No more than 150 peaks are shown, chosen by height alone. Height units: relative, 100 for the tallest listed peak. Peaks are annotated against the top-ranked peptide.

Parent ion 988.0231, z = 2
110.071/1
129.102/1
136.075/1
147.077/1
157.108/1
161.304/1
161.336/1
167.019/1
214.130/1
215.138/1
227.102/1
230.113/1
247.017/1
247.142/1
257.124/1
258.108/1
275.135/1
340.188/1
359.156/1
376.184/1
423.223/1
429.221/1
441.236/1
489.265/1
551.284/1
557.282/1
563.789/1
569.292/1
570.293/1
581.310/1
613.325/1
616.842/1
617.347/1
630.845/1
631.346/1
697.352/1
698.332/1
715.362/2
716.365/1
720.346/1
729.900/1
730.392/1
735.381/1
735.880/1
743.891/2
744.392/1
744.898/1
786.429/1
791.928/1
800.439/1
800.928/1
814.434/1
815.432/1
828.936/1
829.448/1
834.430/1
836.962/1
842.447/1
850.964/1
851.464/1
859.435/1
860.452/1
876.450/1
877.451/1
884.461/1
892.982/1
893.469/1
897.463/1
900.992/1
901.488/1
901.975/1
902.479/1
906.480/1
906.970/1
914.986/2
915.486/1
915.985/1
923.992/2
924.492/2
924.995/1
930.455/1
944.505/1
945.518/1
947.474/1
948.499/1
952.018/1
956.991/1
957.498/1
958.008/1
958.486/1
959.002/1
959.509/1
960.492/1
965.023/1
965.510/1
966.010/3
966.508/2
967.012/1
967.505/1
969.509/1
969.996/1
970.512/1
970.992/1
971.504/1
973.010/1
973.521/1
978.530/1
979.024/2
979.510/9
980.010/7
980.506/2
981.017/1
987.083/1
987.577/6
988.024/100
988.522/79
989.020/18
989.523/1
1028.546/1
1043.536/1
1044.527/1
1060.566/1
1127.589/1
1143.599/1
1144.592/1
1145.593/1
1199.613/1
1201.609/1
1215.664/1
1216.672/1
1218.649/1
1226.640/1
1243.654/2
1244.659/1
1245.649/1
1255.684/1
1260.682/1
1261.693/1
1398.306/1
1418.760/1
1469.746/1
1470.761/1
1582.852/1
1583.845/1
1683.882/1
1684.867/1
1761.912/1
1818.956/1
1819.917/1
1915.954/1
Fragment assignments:
ion	m/z
precursor^2	988.024
precursor^2 M+1	988.522
precursor^2 M+2	989.020
precursor-NH3^2	979.510
precursor-NH3^2 M+1	980.010
b11-NH3	1243.654
y6	715.362
b13^2	743.891
precursor-NH3^2 M+2	980.506
precursor-H2O^2	979.024
b16^2	914.986
b16^2 M+1	915.486
b11-NH3 M+1	1244.659
b13^2 M+1	744.392
b11^2	630.845
b11	1260.682
y7	814.434
y6 M+1	716.365
precursor^2 M+3	989.523
b10-NH3	1144.592
b16^2 M+2	915.985
y2-NH3	258.108
y3	376.184
b15^2	850.964
int. TQ	230.113
b14^2	800.439
b13-NH3	1469.746
b14-NH3	1582.852
y2-H2O	257.124
b9-NH3	1043.536
int. PELTQ	569.292
y2	275.135
b15^2 M+1	851.464
b7	876.450
y16	1818.956
int. PEL	340.188
y1	147.077
int. PE	227.102
b15-NH3	1683.882
y6-NH3	698.332
b16-NH3^2	906.480
b13-NH3^2	735.381
y6-H2O	697.352
b11^2 M+1	631.346
b8-NH3	930.455
b13-NH3 M+1	1470.761
b11 M+1	1261.693
b15-NH3^2	842.447
b14-NH3 M+1	1583.845
y4	489.265
b8	947.474
immonium Y	136.075
int. PELT	441.236
y14-H2O^2	828.936
y11	1255.684
y3-NH3	359.156
b6	720.346
b13^2 M+2	744.898
y14-NH3^2	829.448
b5	557.282
b10-H2O	1143.599
y12	1418.760
y7 M+1	815.432
y8-H2O	897.463
b10-NH3 M+1	1145.593
b4	429.221
b7 M+1	877.451
b9	1060.566
y9	1028.546
b2	214.130
int. PELTQ M+1	570.293
b13-NH3^2 M+1	735.880
int. LT	215.138
b10^2	581.310
b14-NH3^2	791.928
y15	1761.912
Ranked matches:
#1 RGSQQYRALTVPELTQQ, firm, 99%
Mods: none
Theoretical neutral mass: 1974.0283 Da
Explained intensity: 89%
Precursor neutral mass: 1974.032 Da
Stretches of unproven order: S3-Q4, P12-E13

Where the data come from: Organisms in this study: Escherichia coli and Homo sapiens. The workflow contained no protease digestion step. Instrument: Orbitrap Exploris 480, HCD.